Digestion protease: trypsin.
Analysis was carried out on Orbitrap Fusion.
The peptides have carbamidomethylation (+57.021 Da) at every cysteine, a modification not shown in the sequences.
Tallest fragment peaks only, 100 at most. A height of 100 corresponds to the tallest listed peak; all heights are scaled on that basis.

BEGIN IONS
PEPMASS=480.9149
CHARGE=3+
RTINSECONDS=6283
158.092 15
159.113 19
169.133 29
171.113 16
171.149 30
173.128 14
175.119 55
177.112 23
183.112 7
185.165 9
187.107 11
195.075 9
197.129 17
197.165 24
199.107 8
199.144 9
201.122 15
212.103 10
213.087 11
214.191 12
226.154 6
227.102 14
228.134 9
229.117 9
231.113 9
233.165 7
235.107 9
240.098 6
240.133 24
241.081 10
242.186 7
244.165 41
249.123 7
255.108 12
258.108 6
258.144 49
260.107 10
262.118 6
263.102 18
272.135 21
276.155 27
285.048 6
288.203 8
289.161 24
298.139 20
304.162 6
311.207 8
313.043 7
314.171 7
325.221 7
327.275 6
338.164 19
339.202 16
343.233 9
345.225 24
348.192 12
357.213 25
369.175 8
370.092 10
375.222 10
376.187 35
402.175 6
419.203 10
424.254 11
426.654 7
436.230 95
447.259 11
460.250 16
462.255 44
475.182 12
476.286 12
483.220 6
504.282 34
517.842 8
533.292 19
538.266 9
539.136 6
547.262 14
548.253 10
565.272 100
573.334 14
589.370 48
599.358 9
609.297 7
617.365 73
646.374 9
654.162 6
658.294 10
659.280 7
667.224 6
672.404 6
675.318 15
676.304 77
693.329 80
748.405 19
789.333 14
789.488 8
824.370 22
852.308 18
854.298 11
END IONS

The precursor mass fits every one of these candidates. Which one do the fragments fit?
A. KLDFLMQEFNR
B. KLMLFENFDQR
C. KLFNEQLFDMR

A
How many b and y ions does each candidate match? 11 for A, 3 for B and 2 for C.

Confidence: confident
Fragment ions: 158.092 y(1)-NH3, 175.119 y(1), 214.191 a(2), 235.107 int. DF-CO, 240.098 int. QE-H2O, 242.186 b(2), 258.108 int. QE, 260.107 int. MQ, 262.118 int. FN, 263.102 int. DF, 272.135 y(2)-NH3, 289.161 y(2), 338.164 y(5)-H2O^2, 339.202 b(3)-H2O, 357.213 b(3), 376.187 int. LDF, 419.203 y(3)-NH3, 436.230 y(3), 476.286 a(4), 504.282 b(4), 547.262 y(4)-H2O, 565.272 y(4), 589.370 a(5), 599.358 b(5)-H2O, 617.365 b(5), 675.318 y(5)-H2O, 676.304 y(5)-NH3, 693.329 y(5), 748.405 b(6), 824.370 y(6)
Probably co-isolated: IDKPLHGGNLEAVLDGLR/4 at m/z 480.02, with 229.117 b(2), 288.203 y(2), 345.225 y(3), 460.250 y(4), 573.334 y(5), 672.404 y(6)